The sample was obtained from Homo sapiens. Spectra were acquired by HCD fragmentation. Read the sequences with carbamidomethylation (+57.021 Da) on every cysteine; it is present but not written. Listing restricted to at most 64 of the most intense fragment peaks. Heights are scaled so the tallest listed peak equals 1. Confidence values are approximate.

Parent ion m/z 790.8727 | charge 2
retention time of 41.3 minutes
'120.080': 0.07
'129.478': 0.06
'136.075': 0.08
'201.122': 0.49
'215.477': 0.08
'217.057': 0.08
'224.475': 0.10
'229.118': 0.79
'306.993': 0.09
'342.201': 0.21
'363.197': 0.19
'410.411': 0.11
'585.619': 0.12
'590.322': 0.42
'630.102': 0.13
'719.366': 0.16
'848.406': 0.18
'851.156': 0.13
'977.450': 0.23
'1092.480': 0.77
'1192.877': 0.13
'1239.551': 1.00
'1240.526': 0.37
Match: DLIFDEEEGAVSTR, 0.99
Modifications: none
Elemental formula: C67H105N17O27
Calculated mass: 1579.7366 Da
Share of listed intensity explained: 75%
Bonds covered: 8 of 13
Taxon: Homo sapiens
Peaks accounted for:
'120.080': 0.07 immonium F
'129.478': 0.06 none
'136.075': 0.08 none
'201.122': 0.49 a2+
'215.477': 0.08 none
'217.057': 0.08 none
'224.475': 0.10 none
'229.118': 0.79 b2+
'306.993': 0.09 none
'342.201': 0.21 b3+
'363.197': 0.19 y3+
'410.411': 0.11 none
'585.619': 0.12 none
'590.322': 0.42 y6+
'630.102': 0.13 none
'719.366': 0.16 y7+
'848.406': 0.18 y8+
'851.156': 0.13 none
'977.450': 0.23 y9+
'1092.480': 0.77 y10+
'1192.877': 0.13 none
'1239.551': 1.00 y11+
'1240.526': 0.37 none